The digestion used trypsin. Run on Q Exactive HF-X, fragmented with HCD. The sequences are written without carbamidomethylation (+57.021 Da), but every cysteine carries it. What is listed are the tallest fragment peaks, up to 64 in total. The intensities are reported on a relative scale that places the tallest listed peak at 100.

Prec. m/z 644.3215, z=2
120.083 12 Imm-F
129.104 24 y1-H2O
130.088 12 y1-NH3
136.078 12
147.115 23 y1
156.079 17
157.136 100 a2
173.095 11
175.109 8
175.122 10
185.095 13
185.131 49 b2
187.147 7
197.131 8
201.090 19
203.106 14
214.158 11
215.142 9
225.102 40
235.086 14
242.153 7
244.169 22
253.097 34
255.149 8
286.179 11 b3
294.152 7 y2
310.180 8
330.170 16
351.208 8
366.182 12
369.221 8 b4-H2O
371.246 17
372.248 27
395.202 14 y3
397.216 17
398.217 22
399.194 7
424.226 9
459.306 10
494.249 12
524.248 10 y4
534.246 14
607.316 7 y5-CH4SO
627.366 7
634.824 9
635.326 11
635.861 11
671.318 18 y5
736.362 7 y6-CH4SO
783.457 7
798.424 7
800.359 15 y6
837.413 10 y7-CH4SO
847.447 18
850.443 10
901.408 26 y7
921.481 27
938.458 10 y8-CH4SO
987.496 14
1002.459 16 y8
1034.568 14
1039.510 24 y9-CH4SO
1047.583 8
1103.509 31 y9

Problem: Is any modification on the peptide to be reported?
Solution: Yes, this peptide carries oxidation on M10.

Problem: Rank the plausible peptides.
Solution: AITTTEFETM[Oxidation]K
Match probability: 99%

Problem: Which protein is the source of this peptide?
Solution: Putative bacteriophage thiol-disulfide oxidoreductase (BTBSAS_280014, A0A2X0S2P1, Brochothrix thermosphacta), residues 40 to 50; it is shared, with other genes numbering 1.

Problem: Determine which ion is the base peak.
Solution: m/z 157.136 is due to a2, that is, the first 2 residues (AI), charge 1+, minus CO.

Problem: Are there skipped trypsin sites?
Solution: No site was missed.

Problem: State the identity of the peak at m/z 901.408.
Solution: Ion: y7. m/z: 901.408. Corresponds to the last 7 residues (TEFETMK), charge 1+.